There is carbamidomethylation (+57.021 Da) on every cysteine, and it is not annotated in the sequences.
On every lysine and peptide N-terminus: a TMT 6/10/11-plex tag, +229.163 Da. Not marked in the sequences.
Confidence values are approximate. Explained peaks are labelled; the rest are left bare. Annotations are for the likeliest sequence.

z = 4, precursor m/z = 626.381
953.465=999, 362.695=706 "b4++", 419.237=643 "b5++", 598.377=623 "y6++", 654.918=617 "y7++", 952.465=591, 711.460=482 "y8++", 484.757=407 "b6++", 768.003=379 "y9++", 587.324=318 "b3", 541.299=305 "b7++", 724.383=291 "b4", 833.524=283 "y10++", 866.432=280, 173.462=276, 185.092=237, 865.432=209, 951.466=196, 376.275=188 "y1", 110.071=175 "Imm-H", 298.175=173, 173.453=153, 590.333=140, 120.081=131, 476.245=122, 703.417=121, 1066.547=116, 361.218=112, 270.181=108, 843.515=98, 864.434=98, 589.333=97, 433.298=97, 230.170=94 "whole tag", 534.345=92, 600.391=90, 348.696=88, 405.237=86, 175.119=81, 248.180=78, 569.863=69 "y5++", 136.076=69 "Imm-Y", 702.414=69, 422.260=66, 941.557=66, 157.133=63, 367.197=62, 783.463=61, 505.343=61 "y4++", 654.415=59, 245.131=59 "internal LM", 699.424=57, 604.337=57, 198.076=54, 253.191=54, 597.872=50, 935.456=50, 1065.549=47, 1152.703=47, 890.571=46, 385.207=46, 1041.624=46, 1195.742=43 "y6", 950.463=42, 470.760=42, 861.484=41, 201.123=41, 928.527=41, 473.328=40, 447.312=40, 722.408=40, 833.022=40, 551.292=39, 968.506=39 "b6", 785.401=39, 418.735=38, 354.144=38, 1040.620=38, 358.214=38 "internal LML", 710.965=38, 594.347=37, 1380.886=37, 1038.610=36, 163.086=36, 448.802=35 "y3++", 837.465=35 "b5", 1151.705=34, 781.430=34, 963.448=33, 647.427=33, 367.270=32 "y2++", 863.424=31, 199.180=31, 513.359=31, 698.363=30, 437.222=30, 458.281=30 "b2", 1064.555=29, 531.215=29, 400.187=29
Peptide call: DLEHLMLLIGELYKK
How sure: very high, 99%
Modified residues: only the fixed ones
Chemical formula: C108[13C]12H199N22[15N]3O29S
Calculated mass: 2501.4900 Da
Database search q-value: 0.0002
Protein: Nuclear pore complex protein Nup205 (NUP205, Q92621)
Residues: 438-452
Observed mass: 2501.495 Da
Order taken from the database: D1-L2

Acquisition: The sample was prepared from Homo sapiens. Recorded for this sample: material: sperm from semen; clinical group: normal. Proteolytic enzyme: trypsin. Data were collected with HCD fragmentation on Orbitrap Fusion.